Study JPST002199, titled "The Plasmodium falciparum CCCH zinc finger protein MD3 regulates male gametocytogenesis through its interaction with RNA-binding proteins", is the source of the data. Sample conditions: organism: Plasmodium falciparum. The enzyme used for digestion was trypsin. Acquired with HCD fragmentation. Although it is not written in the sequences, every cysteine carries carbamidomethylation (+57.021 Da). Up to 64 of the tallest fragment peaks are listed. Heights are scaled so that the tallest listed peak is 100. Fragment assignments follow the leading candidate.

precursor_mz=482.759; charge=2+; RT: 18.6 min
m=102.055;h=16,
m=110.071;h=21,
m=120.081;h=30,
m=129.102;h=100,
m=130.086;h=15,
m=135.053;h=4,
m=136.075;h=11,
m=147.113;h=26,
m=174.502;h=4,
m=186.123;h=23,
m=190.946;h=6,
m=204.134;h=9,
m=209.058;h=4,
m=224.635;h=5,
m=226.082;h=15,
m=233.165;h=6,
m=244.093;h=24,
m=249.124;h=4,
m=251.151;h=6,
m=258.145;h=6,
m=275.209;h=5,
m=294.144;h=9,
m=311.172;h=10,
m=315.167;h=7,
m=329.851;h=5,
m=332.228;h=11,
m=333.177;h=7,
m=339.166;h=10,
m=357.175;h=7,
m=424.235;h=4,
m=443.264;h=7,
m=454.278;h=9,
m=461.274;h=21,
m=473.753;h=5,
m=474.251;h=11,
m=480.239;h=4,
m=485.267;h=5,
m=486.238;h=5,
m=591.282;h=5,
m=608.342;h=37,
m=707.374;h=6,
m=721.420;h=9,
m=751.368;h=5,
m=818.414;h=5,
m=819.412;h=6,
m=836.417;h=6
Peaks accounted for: no assignments
Proposed peptides: no confident match